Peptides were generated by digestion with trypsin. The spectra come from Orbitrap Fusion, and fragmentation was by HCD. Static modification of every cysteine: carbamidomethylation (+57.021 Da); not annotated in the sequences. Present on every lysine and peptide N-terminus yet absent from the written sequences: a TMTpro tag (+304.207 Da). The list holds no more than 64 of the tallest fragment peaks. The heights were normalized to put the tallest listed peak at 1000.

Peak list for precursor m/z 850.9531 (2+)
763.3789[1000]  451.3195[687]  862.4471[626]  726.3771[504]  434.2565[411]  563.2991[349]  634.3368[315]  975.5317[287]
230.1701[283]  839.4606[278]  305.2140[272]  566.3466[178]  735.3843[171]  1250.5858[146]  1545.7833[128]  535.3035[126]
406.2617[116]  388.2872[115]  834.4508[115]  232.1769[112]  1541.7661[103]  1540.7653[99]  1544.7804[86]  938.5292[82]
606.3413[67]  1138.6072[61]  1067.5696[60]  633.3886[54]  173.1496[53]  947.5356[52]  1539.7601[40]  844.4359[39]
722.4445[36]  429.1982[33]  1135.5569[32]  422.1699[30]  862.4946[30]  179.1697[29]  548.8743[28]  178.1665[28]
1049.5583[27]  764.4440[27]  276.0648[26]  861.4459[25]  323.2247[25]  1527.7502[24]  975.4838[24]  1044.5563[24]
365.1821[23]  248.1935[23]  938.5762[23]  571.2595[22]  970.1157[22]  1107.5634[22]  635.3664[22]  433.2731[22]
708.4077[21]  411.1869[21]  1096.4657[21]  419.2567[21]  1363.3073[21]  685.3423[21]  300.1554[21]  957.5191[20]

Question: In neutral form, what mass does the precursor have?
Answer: 1699.892 Da [(m/z − 1.00728) × 2].

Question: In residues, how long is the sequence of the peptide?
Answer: 9 residues in total.

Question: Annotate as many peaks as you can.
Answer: 451.3195 y1 | 566.3466 y2 | 726.3771 y3 | 839.4606 y4 | 938.5292 y5 | 1067.5696 y6 | 1138.6072 y7 | 434.2565 b1 | 563.2991 b2 | 634.3368 b3 | 763.3789 b4 | 862.4471 b5 | 975.5317 b6 | 1135.5569 b7 | 1250.5858 b8 | 1049.5583 y6-H2O | 844.4359 b5-H2O | 957.5191 b6-H2O | 406.2617 a1 | 535.3035 a2 | 606.3413 a3 | 735.3843 a4 | 834.4508 a5 | 947.5356 a6 | 1107.5634 a7 | 276.0648 internal CD | 300.1554 internal AEV | 429.1982 internal EAEV | 305.2140 tag ion

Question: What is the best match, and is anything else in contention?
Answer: EEAEVICDK (99%)